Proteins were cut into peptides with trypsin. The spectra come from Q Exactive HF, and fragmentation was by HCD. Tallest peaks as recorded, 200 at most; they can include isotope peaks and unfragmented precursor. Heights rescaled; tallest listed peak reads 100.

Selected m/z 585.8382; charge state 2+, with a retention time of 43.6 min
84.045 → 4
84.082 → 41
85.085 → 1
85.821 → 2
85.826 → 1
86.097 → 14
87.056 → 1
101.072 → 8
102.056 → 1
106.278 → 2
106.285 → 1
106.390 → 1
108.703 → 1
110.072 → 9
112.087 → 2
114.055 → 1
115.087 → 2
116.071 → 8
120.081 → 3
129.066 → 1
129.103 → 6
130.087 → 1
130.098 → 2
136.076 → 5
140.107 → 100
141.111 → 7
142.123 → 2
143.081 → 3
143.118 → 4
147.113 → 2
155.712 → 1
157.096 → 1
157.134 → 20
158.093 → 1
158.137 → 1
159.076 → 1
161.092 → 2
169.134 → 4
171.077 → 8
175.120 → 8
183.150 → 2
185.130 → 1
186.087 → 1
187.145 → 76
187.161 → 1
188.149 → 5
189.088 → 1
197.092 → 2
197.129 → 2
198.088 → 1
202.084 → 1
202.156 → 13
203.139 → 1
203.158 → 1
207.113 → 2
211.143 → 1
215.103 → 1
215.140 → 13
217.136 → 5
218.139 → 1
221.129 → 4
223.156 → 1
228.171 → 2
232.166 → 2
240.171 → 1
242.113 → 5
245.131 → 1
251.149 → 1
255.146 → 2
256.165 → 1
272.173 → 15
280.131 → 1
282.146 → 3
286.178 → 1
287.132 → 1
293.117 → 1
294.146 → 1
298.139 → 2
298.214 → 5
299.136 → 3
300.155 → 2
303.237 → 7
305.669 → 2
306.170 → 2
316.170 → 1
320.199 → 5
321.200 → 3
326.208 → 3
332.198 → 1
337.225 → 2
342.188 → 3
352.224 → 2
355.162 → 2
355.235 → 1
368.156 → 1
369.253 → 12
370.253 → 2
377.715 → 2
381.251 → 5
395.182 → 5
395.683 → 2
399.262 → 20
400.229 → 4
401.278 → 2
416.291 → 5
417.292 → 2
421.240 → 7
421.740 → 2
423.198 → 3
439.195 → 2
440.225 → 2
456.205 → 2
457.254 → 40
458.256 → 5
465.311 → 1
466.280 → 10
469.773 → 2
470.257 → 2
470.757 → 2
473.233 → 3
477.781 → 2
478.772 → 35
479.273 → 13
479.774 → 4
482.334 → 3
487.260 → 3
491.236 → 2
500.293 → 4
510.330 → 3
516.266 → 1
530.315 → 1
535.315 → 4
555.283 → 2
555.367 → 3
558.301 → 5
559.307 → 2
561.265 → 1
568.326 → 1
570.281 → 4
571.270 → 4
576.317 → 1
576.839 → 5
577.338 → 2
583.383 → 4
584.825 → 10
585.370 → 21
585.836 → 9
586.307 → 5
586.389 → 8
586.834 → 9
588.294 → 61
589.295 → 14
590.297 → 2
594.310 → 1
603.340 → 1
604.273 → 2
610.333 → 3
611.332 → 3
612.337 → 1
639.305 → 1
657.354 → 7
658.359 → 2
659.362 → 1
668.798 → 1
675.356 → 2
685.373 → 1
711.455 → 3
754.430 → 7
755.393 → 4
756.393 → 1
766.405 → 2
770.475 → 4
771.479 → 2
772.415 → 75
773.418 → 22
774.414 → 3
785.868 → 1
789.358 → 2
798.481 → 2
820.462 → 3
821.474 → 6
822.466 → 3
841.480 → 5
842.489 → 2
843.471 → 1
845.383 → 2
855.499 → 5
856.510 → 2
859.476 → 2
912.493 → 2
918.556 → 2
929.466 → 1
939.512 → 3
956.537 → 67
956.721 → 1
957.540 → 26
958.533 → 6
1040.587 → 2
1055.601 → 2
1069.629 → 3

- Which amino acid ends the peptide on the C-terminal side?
  The residue is proline (P).

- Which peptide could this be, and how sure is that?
  1) TLK[+56.0262]K[+56.0262]MGQRP: 0.90

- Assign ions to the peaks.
  a2 187.145; y6 772.415; y7 956.537; y5 588.294; y4 457.254; y7^2 478.772; y7 iso1 957.540; y6 iso1 773.418; b3 399.262; y2 272.173; Imm-L/I 86.097; y5 iso1 589.295; b2 215.140; y7^2 iso1 479.273; int. K[+56.0262]K[+56.0262] 369.253; precursor^2 585.836; y1 116.071; Imm-Q 101.072; y4 iso1 458.256; a2 iso1 188.149; b3-H2O 381.251; int. LK[+56.0262] 298.214; precursor-H2O^2 576.839; y8^2 535.315; b4 583.383; y6-NH3 755.393; y3 400.229; y5-NH3 571.270; int. K[+56.0262]K[+56.0262]M 500.293; Imm-Q-NH3 84.045; y7^2 iso2 479.774; int. LK[+56.0262]K[+56.0262] 482.334; int. MGQR 473.233; int. GQR 342.188; y8 1069.629; y7-NH3 939.512; Imm-R-NH3 112.087; y2-NH3 255.146; b6-NH3^2 377.715; y7-NH3^2 470.257; int. K[+56.0262]K[+56.0262] iso1 370.253; b2-H2O 197.129; b8 1055.601; y4-NH3 440.225; precursor-H2O^2 iso1 577.338; y5 iso2 590.297; y7-NH3^2 iso1 470.757; int. GQ-CO 158.093; y6-NH3 iso1 756.393; int. K[+56.0262]M 316.170; int. GQ 186.087

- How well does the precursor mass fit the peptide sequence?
  Calculation gives m/z 585.8368, hence an error of +2.4 ppm.

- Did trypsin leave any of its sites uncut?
  None were missed.